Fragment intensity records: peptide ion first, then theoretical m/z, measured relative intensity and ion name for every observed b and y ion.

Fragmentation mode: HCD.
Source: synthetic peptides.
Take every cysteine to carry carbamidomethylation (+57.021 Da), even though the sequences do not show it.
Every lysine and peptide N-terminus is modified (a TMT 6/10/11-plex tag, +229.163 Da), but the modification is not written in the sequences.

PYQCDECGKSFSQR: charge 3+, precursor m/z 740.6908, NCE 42
175.119 : 100 (y1), 303.178 : 15 (y2), 327.223 : 5 (b1), 390.210 : 19 (y3), 490.286 : 61 (b2),
491.288 : 15 (y6(2+)), 519.798 : 7 (y7(2+)), 537.278 : 17 (y4), 599.814 : 15 (y8(2+)), 618.345 : 45 (b3),
624.310 : 23 (y5), 664.335 : 27 (y9(2+)), 721.848 : 4 (y10(2+)), 778.376 : 9 (b4), 798.881 : 8 (b9(2+)),
801.864 : 5 (y11(2+)), 842.397 : 5 (b10(2+)), 865.893 : 4 (y12(2+)), 893.402 : 48 (b5), 947.425 : 3 (y13(2+)),
1022.445 : 13 (b6), 1038.589 : 7 (y7), 1198.620 : 4 (y8), 1327.663 : 4 (y9), 1442.690 : 4 (y10),
1602.720 : 3 (y11)

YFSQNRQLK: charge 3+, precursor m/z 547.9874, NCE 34
376.276 : 100 (y1), 387.263 : 10 (y4(2+)), 393.234 : 39 (b1), 444.285 : 5 (y5(2+)), 489.360 : 73 (y2),
508.314 : 10 (y6(2+)), 513.272 : 61 (b6(2+)), 540.302 : 44 (b2), 551.830 : 22 (y7(2+)), 577.301 : 20 (b7(2+)),
617.418 : 61 (y3), 625.364 : 63 (y8(2+)), 627.334 : 29 (b3), 633.843 : 17 (b8(2+)), 755.393 : 29 (b4),
869.435 : 15 (b5)

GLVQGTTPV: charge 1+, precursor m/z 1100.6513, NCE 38
215.139 : 16 (y2), 287.192 : 38 (b1), 316.187 : 3 (y3), 400.276 : 100 (b2), 499.344 : 69 (b3),
627.403 : 46 (b4), 684.424 : 30 (b5), 785.472 : 29 (b6), 886.520 : 10 (b7)

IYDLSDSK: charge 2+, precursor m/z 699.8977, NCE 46
343.254 : 72 (b1), 376.276 : 24 (y1), 463.308 : 72 (y2), 506.318 : 20 (b2), 578.335 : 10 (y3),
621.345 : 100 (b3), 665.367 : 14 (y4), 734.429 : 7 (b4), 778.451 : 11 (y5), 821.461 : 4 (b5),
893.478 : 4 (y6), 936.488 : 7 (b6), 1056.541 : 4 (y7)

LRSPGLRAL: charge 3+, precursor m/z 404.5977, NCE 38
132.102 : 22 (y1), 203.139 : 11 (y2), 250.181 : 82 (b2(2+)), 293.697 : 16 (b3(2+)), 313.703 : 26 (y6(2+)),
370.734 : 45 (b5(2+)), 427.276 : 26 (b6(2+)), 435.269 : 16 (y8(2+)), 499.355 : 3 (b2), 505.327 : 2 (b7(2+)),
529.346 : 100 (y5), 626.398 : 79 (y6), 713.430 : 27 (y7), 740.462 : 4 (b5), 853.546 : 5 (b6)

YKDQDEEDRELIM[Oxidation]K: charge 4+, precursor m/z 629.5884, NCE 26
433.263 : 100 (b3(2+)), 517.815 : 25 (y6(2+)), 523.311 : 8 (y2), 554.806 : 50 (b5(2+)), 575.329 : 33 (y7(2+)),
619.327 : 17 (b6(2+)), 683.848 : 33 (b7(2+)), 704.371 : 33 (y9(2+)), 741.362 : 25 (b8(2+)), 825.914 : 42 (y11(2+))

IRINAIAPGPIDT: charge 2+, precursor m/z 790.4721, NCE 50
120.066 : 16 (y1), 235.092 : 15 (y2), 343.254 : 100 (b1), 445.229 : 10 (y4), 455.805 : 48 (b6(2+)),
491.324 : 28 (b7(2+)), 499.355 : 49 (b2), 502.251 : 3 (y5), 539.850 : 3 (b8(2+)), 568.361 : 3 (b9(2+)),
599.304 : 3 (y6), 612.439 : 11 (b3), 726.482 : 61 (b4), 797.519 : 59 (b5), 910.604 : 28 (b6),
981.641 : 11 (b7), 1078.693 : 3 (b8), 1135.715 : 7 (b9)

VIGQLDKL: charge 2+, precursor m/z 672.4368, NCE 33
329.239 : 100 (b1), 442.323 : 41 (b2), 489.360 : 84 (y2), 499.344 : 10 (b3), 604.387 : 12 (y3),
606.889 : 24 (b7(2+)), 627.403 : 13 (b4), 717.471 : 9 (y4), 740.487 : 6 (b5), 845.529 : 4 (y5),
855.514 : 28 (b6), 902.551 : 20 (y6), 1015.635 : 25 (y7)

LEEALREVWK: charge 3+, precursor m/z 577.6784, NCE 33
343.254 : 18 (b1), 376.276 : 71 (y1), 471.285 : 47 (b6(2+)), 472.297 : 24 (b2), 535.806 : 18 (b7(2+)),
562.355 : 91 (y2), 565.848 : 100 (y7(2+)), 585.340 : 13 (b8(2+)), 601.339 : 49 (b3), 630.369 : 42 (y8(2+)),
661.423 : 20 (y3), 672.377 : 47 (b4), 678.380 : 13 (b9(2+)), 694.890 : 40 (y9(2+)), 785.461 : 13 (b5),
790.466 : 24 (y4)

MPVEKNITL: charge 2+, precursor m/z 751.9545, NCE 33
233.150 : 2 (y2), 361.211 : 100 (b1), 458.263 : 2 (b2), 522.320 : 9 (b5(2+)), 557.332 : 4 (b3),
571.853 : 11 (y8(2+)), 579.341 : 31 (b6(2+)), 635.883 : 54 (b7(2+)), 686.407 : 47 (b8(2+)), 817.534 : 10 (y5),
946.577 : 6 (y6), 1045.646 : 3 (y7), 1142.698 : 72 (y8)